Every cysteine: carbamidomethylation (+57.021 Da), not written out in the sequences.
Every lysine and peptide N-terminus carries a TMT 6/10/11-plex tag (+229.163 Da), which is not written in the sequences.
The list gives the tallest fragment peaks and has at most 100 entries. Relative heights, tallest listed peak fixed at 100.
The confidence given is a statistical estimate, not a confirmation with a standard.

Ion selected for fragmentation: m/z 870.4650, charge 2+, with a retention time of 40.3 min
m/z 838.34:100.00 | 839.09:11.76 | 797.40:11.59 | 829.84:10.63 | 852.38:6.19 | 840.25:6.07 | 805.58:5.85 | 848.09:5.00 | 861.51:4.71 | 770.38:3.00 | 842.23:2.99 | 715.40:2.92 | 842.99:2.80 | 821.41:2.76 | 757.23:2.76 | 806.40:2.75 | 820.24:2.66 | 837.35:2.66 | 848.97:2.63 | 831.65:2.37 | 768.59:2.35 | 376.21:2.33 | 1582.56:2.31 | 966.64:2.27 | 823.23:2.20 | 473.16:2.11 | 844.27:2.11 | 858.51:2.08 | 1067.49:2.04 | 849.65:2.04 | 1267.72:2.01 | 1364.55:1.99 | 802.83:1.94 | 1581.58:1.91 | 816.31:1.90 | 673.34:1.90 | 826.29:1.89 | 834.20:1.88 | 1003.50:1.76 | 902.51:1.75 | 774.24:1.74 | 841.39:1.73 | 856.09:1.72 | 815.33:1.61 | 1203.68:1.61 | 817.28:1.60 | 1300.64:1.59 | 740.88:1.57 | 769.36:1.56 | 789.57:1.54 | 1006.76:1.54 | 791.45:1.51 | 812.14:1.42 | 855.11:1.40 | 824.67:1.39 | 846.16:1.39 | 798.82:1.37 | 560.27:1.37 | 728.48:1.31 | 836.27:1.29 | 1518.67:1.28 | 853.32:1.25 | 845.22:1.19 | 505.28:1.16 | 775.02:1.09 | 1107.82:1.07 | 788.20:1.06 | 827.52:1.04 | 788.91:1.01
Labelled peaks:
ion	m/z
y1	376.21
b2	473.16
y4-NH3	715.40
y6	966.64
y7	1067.49
y9	1267.72
Assignment: NESLTSM[+15.9949]NLEK
Probability: 90%
Modified residues: oxidation on M7 | Theoretical neutral mass: 1738.9177 Da | Error: -1.3 ppm | Explained intensity: 5% | Bond coverage: 4 of 10 | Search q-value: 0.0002 | Order not shown by the fragments: N1-E2, S3-L4, S6-E10

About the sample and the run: In terms of species, the sample is from Sus scrofa domesticus. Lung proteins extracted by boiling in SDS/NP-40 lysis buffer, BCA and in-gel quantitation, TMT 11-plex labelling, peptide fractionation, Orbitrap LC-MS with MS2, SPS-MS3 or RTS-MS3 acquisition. Sample details: material: lung tissue; tmt mix: control and hydrogen sulfide inhalation lung samples; fraction: fraction 4. The digesting enzyme was trypsin. The instrument was Orbitrap Fusion Lumos, and the fragmentation method was CID. Fragments were measured at unit resolution, so match them within 0.5 m/z.